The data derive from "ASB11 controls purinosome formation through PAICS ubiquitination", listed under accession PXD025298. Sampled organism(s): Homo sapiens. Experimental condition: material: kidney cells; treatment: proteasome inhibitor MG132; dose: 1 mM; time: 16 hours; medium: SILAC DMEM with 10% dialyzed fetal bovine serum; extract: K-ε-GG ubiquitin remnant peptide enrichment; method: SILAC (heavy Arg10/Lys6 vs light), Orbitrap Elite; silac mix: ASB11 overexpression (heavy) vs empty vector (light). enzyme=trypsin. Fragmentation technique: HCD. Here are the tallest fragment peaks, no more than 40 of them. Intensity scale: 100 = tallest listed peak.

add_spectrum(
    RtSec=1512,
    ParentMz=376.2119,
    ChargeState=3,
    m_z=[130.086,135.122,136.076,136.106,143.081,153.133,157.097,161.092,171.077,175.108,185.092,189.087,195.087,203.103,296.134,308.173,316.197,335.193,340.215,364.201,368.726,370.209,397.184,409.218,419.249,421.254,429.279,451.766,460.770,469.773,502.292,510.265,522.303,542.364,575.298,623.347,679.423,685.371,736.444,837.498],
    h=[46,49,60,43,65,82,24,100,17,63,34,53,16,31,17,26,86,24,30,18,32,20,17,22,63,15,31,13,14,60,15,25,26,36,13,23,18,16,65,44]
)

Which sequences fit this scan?
STTTGHLIYK(+6.02) - firm, 99%

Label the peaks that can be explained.
153.133 = y1 | 316.197 = y2 | 429.279 = y3 | 542.364 = y4 | 679.423 = y5 | 340.215 = y5++ | 736.444 = y6 | 368.726 = y6++ | 837.498 = y7 | 419.249 = y7++ | 469.773 = y8++ | 189.087 = b2 | 135.122 = y1-H2O | 136.106 = y1-NH3 | 460.770 = y8-H2O++ | 171.077 = b2-H2O | 161.092 = a2 | 370.209 = p-H2O+++ | 175.108 = int(TT-CO) | 185.092 = int(TT-H2O) | 195.087 = int(GH) | 203.103 = int(TT) | 296.134 = int(TGH) | 308.173 = int(GHL) | 397.184 = int(TTGH) | 409.218 = int(TGHL) | 421.254 = int(GHLI) | 136.076 = imm(Y)

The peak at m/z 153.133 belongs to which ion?
m/z 153.133 is assigned as y1, that is, the last residue (K), charge 1+.

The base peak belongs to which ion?
Peak at m/z 161.092, assigned a2: the first 2 residues (ST), charge 1+, minus CO.

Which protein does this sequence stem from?
Elongation factor 1-alpha 1 (EEF1A1, P68104), residues 21 to 30 (shared; other genes: 2).

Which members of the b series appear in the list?
b2.